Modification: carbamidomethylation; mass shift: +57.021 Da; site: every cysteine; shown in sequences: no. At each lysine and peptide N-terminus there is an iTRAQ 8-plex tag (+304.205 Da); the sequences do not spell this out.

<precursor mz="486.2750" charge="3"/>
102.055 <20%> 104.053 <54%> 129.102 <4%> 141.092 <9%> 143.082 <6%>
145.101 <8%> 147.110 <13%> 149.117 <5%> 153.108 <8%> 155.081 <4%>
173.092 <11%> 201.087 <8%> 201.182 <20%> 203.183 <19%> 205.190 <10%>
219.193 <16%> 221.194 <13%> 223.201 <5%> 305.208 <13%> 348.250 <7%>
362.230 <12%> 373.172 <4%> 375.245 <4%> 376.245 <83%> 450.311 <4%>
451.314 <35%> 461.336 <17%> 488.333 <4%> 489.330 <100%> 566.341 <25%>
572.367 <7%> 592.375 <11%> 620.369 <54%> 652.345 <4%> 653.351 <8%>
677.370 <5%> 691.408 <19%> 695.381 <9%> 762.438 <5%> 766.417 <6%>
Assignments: 451.314 -> y1, 566.341 -> y2, 695.381 -> y3, 766.417 -> y4, 376.245 -> b1, 489.330 -> b2, 620.369 -> b3, 691.408 -> b4, 762.438 -> b5, 677.370 -> y3-H2O, 348.250 -> a1, 461.336 -> a2, 592.375 -> a3, 143.082 -> internal AA, 173.092 -> internal AE-CO, 201.087 -> internal AE, 102.055 -> imm E, 104.053 -> imm M, 305.208 -> cleaved tag
Best match: ALMAAEDK, fairly confident, 90%
Modified residues: only the fixed ones
Theoretical neutral mass: 1455.8217 Da
Precursor mass error: -12.7 ppm
Share of listed intensity explained: 73%
From protein: Tropomyosin alpha-1 chain (A0A452EAY9)
Species: Capra hircus
Measured neutral mass: 1455.803 Da
Order not shown by the fragments: none

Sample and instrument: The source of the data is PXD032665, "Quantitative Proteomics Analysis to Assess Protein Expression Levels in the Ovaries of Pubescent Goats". Sample species: Capra hircus. Conditions of this sample: strain: Anhui white goat; material: ovary; itraq mix: prepubertal and pubertal ovaries. Digestion: trypsin. Mass spectrometer used: Q Exactive HF.